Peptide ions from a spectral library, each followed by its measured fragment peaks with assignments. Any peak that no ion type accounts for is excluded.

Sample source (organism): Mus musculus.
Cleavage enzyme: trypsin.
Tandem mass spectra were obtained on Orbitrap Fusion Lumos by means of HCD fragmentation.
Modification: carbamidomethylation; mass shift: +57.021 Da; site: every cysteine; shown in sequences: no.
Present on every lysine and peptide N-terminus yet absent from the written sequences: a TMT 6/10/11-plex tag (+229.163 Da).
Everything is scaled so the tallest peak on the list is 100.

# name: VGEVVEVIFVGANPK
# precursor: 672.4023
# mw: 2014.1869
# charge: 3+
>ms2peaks
120.081 7 (imm. F)
157.097 1 (int. VG)
201.123 2 (int. EV-CO)
213.160 1 (int. VI)
219.149 6 (int. FV-CO)
229.118 7 (int. EV)
230.170 22 (cleaved tag)
233.165 2 (int. IF-CO)
237.168 3 (y2++)
243.109 2 (int. GAN)
247.144 4 (int. FV)
261.160 2 (int. IF)
301.243 2 (a1)
304.165 3 (int. FVG)
329.238 3 (b1)
376.276 19 (y1)
386.260 3 (b2)
455.319 1 (y2-H2O)
473.328 83 (y2)
487.307 2 (a3)
515.302 16 (b3)
569.360 1 (y3-H2O)
570.341 3 (y3-NH3)
586.375 4 (a4)
587.371 13 (y3)
614.371 38 (b4)
658.408 7 (y4)
685.443 2 (a5)
695.429 1 (b5-H2O)
698.402 2 (y5-NH3)
713.439 32 (b5)
715.430 29 (y5)
797.471 1 (y6-NH3)
814.493 11 (y6)
842.481 100 (b6)
913.555 3 (a7)
941.550 56 (b7)
961.566 4 (y7)
1026.638 1 (a8)
1054.634 18 (b8)
1201.701 3 (b9)
1202.707 3 (b9 isotope)
$$$$
Probability correct: 0.99

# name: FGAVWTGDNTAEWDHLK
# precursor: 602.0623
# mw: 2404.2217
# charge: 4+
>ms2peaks
120.081 6 (imm. F)
159.092 50 (imm. W)
216.098 5 (int. NT)
230.170 45 (cleaved tag)
313.712 6 (y3++)
376.275 100 (y1)
377.238 7 (b1)
434.259 8 (b2)
477.302 15 (a3)
489.359 37 (y2)
505.296 55 (b3)
528.787 7 (y6++)
564.305 6 (y7++)
604.364 55 (b4)
626.418 20 (y3)
663.336 7 (y9-NH3++)
741.443 13 (y4)
790.444 6 (b5)
927.525 13 (y5)
1056.567 8 (y6)
$$$$
Probability correct: 0.99